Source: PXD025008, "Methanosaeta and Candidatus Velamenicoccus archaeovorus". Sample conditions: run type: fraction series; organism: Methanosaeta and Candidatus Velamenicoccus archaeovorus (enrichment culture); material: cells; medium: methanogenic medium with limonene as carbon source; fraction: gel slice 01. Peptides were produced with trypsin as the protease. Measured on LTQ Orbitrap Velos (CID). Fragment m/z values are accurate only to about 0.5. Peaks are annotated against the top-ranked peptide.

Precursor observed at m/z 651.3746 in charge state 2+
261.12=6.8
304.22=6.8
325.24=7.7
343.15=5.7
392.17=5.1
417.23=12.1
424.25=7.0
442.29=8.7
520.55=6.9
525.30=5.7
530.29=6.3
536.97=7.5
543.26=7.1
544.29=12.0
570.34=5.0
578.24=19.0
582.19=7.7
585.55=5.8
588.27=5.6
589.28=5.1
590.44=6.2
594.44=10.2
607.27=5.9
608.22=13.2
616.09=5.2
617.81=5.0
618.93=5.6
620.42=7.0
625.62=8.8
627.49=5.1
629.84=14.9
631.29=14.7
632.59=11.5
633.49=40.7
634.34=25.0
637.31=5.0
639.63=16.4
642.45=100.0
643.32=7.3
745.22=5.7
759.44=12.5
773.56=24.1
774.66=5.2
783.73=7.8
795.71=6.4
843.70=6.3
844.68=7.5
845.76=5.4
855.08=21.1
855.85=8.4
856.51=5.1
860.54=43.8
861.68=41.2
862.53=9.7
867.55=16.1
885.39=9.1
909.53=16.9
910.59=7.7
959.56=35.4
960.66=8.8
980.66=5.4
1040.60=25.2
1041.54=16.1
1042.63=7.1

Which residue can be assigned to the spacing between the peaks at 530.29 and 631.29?
The match is threonine (T): gap 101.00, residue mass 101.05.

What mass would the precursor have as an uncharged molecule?
The neutral mass is 1300.735 Da, from (m/z − 1.00728) × 2.

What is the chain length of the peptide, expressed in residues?
Its length is 12 residues.

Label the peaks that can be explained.
304.22: y2 +ER; 417.23: y3 +I; 530.29: y4 +L; 631.29: y5 +T; 759.44: y6 +Q; 860.54: y7 +T; 959.56: y8 +V; 536.97: y9^2+ +I; 343.15: b4; 442.29: b5 +V; 543.26: b6 +T; 885.39: b9 +QTL; 325.24: b4-H2O; 424.25: b5-H2O; 525.30: b6-H2O; 867.55: b9-H2O; 980.66: b10-H2O; 642.45: parent-H2O^2+; 960.66: y8 13C

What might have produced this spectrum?
AGTIVTQTLIER
Match confidence: 99%
Close rivals: -

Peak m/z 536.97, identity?
The peak at m/z 536.97 comes from y9^2+, that is, the last 9 residues (IVTQTLIER), charge 2+.